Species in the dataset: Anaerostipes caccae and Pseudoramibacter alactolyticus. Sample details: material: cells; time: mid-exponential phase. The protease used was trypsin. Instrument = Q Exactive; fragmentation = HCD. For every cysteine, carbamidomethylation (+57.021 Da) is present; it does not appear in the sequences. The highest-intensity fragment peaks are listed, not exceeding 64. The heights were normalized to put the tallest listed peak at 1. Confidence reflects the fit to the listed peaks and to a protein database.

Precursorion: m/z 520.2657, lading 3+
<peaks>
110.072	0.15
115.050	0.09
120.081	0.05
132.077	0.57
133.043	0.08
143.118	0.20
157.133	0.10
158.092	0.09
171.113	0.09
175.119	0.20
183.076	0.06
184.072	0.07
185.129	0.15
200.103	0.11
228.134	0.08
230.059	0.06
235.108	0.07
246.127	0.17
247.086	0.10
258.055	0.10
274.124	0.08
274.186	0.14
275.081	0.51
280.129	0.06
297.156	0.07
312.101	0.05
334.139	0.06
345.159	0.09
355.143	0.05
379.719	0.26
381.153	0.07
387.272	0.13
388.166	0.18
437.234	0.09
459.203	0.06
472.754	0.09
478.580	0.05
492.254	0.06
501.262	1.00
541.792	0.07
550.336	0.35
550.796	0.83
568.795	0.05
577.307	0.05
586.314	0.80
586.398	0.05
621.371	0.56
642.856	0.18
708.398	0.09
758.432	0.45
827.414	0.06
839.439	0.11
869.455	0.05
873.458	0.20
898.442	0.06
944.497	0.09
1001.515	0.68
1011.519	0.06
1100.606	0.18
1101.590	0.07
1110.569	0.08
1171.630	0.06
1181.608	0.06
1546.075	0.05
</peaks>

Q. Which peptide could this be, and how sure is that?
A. NCLAVGADHAYLVR 99%

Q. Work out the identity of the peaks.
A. 110.07 (imm(H)); 133.04 (imm(C(cam))); 143.12 (internal AV-CO); 157.13 (internal LA-CO); 158.09 (y1-NH3); 171.11 (internal AV); 175.12 (y1); 185.13 (internal LA); 228.13 (internal AVG); 235.11 (internal AY); 246.13 (internal CL-CO); 247.09 (a2); 258.06 (b2-NH3); 274.12 (internal CL); 274.19 (y2); 275.08 (b2); 345.16 (internal CLA); 379.72 (y6++); 381.15 (internal GADH); 387.27 (y3); 388.17 (b3); 437.23 (y7++); 459.20 (b4); 472.75 (y8++); 492.25 (y9-H2O++); 501.26 (y9++); 541.79 (y10-H2O++); 550.34 (y4); 550.80 (y10++); 577.31 (y11-H2O++); 586.31 (y11++); 621.37 (y5); 642.86 (y12++); 758.43 (y6); 873.46 (y7); 944.50 (y8); 1001.52 (y9); 1171.63 (y11)

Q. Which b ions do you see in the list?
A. b2, b3 and b4.